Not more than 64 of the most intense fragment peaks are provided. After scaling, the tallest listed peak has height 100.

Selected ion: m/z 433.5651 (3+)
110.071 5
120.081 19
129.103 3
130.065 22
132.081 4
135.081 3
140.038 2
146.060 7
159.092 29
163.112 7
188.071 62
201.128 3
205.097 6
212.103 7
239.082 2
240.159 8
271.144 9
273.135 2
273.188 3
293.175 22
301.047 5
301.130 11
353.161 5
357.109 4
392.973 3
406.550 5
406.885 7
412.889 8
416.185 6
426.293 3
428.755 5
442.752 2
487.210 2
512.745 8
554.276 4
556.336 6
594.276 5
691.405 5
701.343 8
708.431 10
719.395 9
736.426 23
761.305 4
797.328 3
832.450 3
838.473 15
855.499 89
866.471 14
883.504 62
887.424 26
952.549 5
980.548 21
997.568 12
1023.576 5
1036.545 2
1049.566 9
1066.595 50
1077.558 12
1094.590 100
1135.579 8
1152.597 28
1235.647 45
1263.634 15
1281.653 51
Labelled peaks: 205.10 y1 +W | 426.29 b3 +RIR | 736.43 b5 +FY | 980.55 b7 +FP | 1094.59 b8 +N | 301.13 y2-H2O | 556.34 b4-NH3 | 719.40 b5-NH3 | 866.47 b6-NH3 | 1077.56 b8-NH3 | 708.43 a5 | 952.55 a7 | 1066.60 a8 | 120.08 F immonium | 159.09 W immonium
ID: RIRFYFPNW
Reliability: 0.99
Modified residues: none; Elemental formula: C65H87N17O12; Precursor error: +1.1 ppm; Matched intensity: 34%; Cleavages seen: 4 of 8; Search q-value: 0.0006; Organism: Homo sapiens; Observed mass: 1297.673 Da

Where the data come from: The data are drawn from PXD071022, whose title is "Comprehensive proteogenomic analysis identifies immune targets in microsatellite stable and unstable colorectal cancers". Origin (species): Homo sapiens. Recorded for this sample: material: primary tumor tissue (colon); clinical group: colorectal adenocarcinoma; extract: HLA class I peptides (W6/32 immunoprecipitation). Keep in mind that nobody digested this sample with a protease before measuring it. Run on Orbitrap Ascend.